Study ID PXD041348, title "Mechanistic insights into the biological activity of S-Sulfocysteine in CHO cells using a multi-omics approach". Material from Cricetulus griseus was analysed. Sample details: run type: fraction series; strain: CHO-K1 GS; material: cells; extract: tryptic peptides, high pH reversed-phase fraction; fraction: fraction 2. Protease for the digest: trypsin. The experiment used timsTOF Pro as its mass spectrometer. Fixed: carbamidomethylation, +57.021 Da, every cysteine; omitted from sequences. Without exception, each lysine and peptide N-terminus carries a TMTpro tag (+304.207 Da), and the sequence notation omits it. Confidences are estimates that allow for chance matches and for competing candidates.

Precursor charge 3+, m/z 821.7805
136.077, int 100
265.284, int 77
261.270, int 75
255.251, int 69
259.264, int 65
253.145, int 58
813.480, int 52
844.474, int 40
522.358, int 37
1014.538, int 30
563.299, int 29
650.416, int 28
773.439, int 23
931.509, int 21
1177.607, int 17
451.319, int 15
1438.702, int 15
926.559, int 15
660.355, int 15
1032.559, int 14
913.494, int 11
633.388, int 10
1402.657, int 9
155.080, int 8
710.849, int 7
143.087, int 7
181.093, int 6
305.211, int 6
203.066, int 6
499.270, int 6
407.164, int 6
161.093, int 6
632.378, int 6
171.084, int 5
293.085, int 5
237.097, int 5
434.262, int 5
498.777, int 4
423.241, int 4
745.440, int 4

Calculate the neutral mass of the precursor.
2462.320 Da, calculated as (m/z − 1.00728) × 3.

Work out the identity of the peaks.
immonium Y = 136.077, y4 = 813.480, b5 = 844.474, y2 = 522.358, b7-H2O = 1014.538, b2 = 563.299, y3 = 650.416, b4 = 773.439, b6 = 931.509, b8-H2O = 1177.607, y1 = 451.319, b10 = 1438.702, y5 = 926.559, b3 = 660.355, b7 = 1032.559, b6-H2O = 913.494, y3-NH3 = 633.388, b1 = 434.262, a4 = 745.440

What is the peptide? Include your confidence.
EEPLASTYQDVLYQAK (confidence 99%)